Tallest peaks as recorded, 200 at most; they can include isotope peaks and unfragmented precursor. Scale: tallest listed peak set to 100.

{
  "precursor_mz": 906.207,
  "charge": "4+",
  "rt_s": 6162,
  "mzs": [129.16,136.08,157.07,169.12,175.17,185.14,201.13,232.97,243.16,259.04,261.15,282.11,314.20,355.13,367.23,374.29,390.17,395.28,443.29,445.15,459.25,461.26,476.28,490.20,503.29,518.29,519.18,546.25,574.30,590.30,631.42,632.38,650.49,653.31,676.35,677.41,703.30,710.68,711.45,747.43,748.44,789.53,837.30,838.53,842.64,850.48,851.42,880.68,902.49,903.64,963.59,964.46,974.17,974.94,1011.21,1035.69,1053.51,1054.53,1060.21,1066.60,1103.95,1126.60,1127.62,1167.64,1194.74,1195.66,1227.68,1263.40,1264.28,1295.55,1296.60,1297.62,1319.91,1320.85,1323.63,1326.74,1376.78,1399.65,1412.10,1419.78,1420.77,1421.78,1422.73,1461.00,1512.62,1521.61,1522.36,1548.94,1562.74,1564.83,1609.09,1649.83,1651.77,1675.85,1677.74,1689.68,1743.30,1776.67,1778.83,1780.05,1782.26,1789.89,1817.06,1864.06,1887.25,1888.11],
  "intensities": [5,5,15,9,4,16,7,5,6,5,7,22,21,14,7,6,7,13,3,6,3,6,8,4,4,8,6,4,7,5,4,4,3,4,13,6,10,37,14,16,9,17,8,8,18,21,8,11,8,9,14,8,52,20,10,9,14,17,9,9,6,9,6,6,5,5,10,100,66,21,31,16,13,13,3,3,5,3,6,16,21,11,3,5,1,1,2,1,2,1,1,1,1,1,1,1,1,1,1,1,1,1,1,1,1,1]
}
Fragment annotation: imm(Y) (136.08); a2 or y1-H2O (157.07); y1 (175.17); b2 (185.14); b3 (314.20); y7 2+ (374.29); b4 (445.15); y5 (503.29); a5 (546.25); b5 (574.30); y6 (650.49); b6 (703.30); y7 (747.43); y7 M+1 (748.44); y23 3+ (842.64); y8 (850.48); y8 M+1 (851.42); y9 (963.59); y9 M+1 (964.46); y27 3+ (974.17); y28-H2O 3+ or y28-NH3 3+ (1011.21); y29 3+ (1060.21); y10 (1126.60); y10 M+1 (1127.62); b11 (1194.74); y11 (1227.68); y23 2+ (1263.40); y24 2+ (1319.91); y12 (1326.74)
Top candidate: LAEMEEPALLPGENIKDMAKDVTYICPFTGAVR
Confidence: very strong, 99%
Mods: none
Formula: C160H257N39O50S3
Calculated monoisotopic mass: 3620.7929 Da
Share of listed intensity explained: 40%
Protein match: Phosphatidylinositol-3,5-bisphosphate 3-phosphatase MTMR2 (Mtmr2, Q9Z2D1)
Position in protein: 70-102
Order not fixed by the main ion series: L1-A2, P7-L9, G12-D21, T29-V32

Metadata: The sample was prepared from Mus musculus. The sample: strain: Swiss; material: brain synaptic membrane fraction; time: postnatal day 15. Peptides were produced with trypsin as the protease. Acquired on Orbitrap Fusion with HCD. Expect fragment mass errors of up to 0.5 m/z.